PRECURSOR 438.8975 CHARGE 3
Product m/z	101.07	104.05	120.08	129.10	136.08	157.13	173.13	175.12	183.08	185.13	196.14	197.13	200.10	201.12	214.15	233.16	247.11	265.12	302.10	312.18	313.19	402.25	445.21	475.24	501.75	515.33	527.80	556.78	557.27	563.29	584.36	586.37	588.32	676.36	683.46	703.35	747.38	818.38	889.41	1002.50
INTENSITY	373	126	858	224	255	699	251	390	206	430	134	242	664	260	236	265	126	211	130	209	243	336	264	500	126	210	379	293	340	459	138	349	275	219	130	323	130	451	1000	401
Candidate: IAQIADDIYHR
P(correct): 99%
Mods: none; Formula: C58H91N17O18; Monoisotopic mass: 1313.6728 Da; Share of listed intensity explained: 57%; Cleavages seen: 9 of 10; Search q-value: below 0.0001; Precursor neutral mass: 1313.671 Da
Marked peaks: 175.12 = y1, 312.18 = y2, 475.24 = y3, 588.32 = y4, 703.35 = y5, 818.38 = y6, 889.41 = y7, 445.21 = y7++, 1002.50 = y8, 501.75 = y8++, 185.13 = b2, 313.19 = b3, 556.78 = y9-H2O++, 557.27 = y9-NH3++, 157.13 = a2, 200.10 = int AQ, 302.10 = int ADD, 101.07 = imm(Q), 136.08 = imm(Y)

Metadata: Peptides were generated by digestion with trypsin. The fragmentation method was HCD, and the measurements were made on Orbitrap Exploris 480.